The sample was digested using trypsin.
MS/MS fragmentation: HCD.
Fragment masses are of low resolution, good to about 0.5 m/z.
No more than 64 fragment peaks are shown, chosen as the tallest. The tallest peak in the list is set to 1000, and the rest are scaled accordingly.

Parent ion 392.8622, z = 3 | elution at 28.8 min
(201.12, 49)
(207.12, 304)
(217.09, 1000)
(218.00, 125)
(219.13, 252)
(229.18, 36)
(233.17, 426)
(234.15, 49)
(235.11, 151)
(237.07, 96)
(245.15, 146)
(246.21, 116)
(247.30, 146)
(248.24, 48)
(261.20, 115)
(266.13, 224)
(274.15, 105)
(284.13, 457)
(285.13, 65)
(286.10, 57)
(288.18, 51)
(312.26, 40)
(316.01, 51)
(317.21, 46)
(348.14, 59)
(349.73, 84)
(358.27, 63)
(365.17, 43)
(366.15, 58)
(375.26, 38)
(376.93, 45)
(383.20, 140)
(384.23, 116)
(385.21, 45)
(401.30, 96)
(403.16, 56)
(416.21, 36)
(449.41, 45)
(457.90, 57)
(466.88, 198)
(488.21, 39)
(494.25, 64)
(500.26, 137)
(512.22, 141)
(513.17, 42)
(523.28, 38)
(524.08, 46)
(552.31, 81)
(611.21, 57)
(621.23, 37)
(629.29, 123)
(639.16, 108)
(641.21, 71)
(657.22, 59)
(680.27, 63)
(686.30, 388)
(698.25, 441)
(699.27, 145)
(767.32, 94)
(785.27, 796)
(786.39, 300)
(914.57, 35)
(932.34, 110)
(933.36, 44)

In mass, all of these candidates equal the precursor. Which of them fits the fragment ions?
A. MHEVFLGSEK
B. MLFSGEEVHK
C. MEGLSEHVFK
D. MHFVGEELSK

B, i.e. MLFSGEEVHK.

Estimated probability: 0.99
Annotated peaks:
ion	m/z
y2	284.13
y3	383.20
y4	512.22
y5	641.21
y6	698.25
y6++	349.73
y7	785.27
y8	932.34
y8++	466.88
y9++	523.28
b2	245.15
y2-H2O	266.13
y3-H2O	365.17
y3-NH3	366.15
y4-H2O	494.25
y6-H2O	680.27
y7-H2O	767.32
a2	217.09
y4 M+1	513.17
y6 M+1	699.27
y7 M+1	786.39
y8 M+1	933.36